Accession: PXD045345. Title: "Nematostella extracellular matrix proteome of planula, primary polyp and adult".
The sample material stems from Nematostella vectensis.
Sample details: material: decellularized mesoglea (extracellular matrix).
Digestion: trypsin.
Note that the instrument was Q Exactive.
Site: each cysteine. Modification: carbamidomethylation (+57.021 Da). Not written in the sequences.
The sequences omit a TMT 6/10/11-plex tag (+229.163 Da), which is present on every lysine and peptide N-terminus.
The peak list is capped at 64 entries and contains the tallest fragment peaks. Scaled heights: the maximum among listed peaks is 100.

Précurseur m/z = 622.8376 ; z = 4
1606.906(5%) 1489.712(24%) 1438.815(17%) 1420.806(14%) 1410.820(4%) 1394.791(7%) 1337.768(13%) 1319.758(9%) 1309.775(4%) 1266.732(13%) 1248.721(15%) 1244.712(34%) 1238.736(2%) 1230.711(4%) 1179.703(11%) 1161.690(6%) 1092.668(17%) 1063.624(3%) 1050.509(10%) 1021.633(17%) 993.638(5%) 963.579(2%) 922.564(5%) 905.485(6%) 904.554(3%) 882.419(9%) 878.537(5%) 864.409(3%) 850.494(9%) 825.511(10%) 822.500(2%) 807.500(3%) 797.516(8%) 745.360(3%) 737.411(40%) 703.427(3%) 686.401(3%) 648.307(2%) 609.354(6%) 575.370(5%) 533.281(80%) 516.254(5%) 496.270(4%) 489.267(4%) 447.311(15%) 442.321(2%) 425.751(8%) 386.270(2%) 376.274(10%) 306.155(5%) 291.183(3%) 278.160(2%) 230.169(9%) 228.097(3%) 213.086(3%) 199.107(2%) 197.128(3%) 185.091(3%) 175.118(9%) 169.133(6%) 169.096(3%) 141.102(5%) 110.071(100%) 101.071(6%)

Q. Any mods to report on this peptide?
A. No.

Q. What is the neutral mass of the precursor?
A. The calculation (m/z − 1.00728) × 4 returns 2487.321 Da.

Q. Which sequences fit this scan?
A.
1. RPAIGTPVASSATPAHPDPFNR	secure, 99%

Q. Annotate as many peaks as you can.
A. 110.071 -> H immonium | 141.102 -> int(PA-CO) | 169.096 -> int(PA) | 169.133 -> int(PV-CO) | 175.118 -> y1 | 185.091 -> int(PD-CO) | 197.128 -> int(PV) | 199.107 -> int(TP) | 213.086 -> int(PD) | 230.169 -> intact tag | 306.155 -> int(PAH) | 386.270 -> b1 | 516.254 -> y4-NH3 | 533.281 -> y4 | 648.307 -> y5 | 745.360 -> y6 | 797.516 -> a6 | 807.500 -> b6-H2O | 825.511 -> b6 | 864.409 -> y7-H2O | 882.419 -> y7 | 904.554 -> b7-H2O | 922.564 -> b7 | 993.638 -> a8 | 1021.633 -> b8 | 1050.509 -> y9 | 1092.668 -> b9 | 1161.690 -> b10-H2O | 1179.703 -> b10 | 1238.736 -> a11 | 1248.721 -> b11-H2O | 1266.732 -> b11 | 1309.775 -> a12 | 1319.758 -> b12-H2O | 1337.768 -> b12 | 1410.820 -> a13 | 1420.806 -> b13-H2O | 1438.815 -> b13 | 1606.906 -> b15

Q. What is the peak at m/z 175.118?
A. The signal at m/z 175.118 corresponds to y1, namely the last residue (R), charge 1+.

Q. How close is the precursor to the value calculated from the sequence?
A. Referenced to the computed m/z of 622.8369, the error is +1.1 ppm.

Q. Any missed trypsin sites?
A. No, none.